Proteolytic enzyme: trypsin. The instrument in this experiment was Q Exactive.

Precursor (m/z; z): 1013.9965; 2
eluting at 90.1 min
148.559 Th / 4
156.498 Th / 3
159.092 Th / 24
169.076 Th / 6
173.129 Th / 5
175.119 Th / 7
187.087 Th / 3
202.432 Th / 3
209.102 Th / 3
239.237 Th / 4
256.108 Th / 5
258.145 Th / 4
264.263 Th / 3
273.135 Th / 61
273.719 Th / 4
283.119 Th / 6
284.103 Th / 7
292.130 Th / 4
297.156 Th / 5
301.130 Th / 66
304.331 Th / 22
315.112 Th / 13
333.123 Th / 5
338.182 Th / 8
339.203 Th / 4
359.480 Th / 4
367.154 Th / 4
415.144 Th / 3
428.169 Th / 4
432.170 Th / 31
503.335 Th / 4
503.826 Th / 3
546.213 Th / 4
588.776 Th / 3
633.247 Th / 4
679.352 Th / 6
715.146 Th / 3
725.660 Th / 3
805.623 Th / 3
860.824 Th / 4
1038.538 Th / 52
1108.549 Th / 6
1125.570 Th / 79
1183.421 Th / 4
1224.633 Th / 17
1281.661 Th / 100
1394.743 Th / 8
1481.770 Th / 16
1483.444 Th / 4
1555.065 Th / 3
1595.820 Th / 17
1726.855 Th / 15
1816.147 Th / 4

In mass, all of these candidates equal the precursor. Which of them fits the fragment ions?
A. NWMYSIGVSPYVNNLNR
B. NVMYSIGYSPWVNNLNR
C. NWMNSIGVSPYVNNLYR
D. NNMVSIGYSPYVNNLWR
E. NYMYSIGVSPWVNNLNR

Final answer: C, NWMNSIGVSPYVNNLYR. b and y ions with a match: 5 for A, 1 for B, 15 for C, 2 for D and 1 for E.

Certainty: near certain
Peaks accounted for: 159.092 immonium W, 175.119 y1, 258.145 int(SIG), 273.135 a2, 283.119 b2-H2O, 284.103 b2-NH3, 301.130 b2, 315.112 int(MNS-H2O), 333.123 int(MNS), 338.182 y2, 415.144 b3-NH3, 432.170 b3, 546.213 b4, 633.247 b5, 679.352 y5, 1038.538 y8, 1108.549 y9-NH3, 1125.570 y9, 1224.633 y10, 1281.661 y11, 1394.743 y12, 1481.770 y13, 1595.820 y14, 1726.855 y15